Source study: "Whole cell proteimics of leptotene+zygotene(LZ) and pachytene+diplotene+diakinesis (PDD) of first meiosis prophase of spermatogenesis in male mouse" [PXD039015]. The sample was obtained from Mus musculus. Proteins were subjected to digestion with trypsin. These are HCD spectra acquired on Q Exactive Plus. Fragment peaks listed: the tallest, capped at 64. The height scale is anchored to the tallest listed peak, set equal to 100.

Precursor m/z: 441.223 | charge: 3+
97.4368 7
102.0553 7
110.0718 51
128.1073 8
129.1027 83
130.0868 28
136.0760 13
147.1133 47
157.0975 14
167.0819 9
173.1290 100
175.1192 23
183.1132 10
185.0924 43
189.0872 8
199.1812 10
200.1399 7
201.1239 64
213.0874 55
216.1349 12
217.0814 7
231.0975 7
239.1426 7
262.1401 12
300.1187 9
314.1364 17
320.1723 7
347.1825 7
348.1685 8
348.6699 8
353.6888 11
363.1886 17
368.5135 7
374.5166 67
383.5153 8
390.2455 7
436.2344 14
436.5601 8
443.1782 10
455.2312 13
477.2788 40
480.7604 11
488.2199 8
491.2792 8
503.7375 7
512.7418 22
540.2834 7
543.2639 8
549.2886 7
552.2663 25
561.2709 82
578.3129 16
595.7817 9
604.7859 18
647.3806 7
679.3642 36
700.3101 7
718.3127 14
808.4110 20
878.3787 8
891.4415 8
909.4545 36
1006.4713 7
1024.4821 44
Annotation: 147.1133 y_1+; 262.1401 y_2+; 363.1886 y_3+; 491.2792 y_4+; 578.3129 y_5+; 679.3642 y_6+; 808.4110 y_7+; 909.4545 y_8+; 455.2312 y_8++; 1024.4821 y_9+; 512.7418 y_9++; 561.2709 y_10++; 374.5166 y_10+++; 604.7859 y_11++; 201.1239 b_2+; 129.1027 y_1-H2O+; 130.0868 y_1-NH3+; 891.4415 y_8-H2O+; 1006.4713 y_9-H2O+; 503.7375 y_9-H2O++; 552.2663 y_10-H2O++; 595.7817 y_11-H2O++; 183.1132 b_2-H2O+; 173.1290 a_2+; 157.0975 int(SP-CO); 167.0819 int(SP-H2O); 185.0924 int(SP); 189.0872 int(TS); 213.0874 int(PD); 216.1349 int(SK); 217.0814 int(DT); 231.0975 int(TE); 300.1187 int(SPD); 314.1364 int(PDT); 443.1782 int(PDTE); 102.0553 immonium E
Best hit: ISPDTETSKTDK
P(correct): 0.99
Next best: -
Modifications: none | Calculated monoisotopic mass: 1320.6409 Da | Matched intensity: 75% | Backbone bonds with an ion: 11 of 11 | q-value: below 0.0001 | From protein: Trans-Golgi network integral membrane protein 1 (Tgoln1, Q62313) | Organism: Mus musculus | Precursor neutral mass: 1320.647 Da | Order not shown by the fragments: none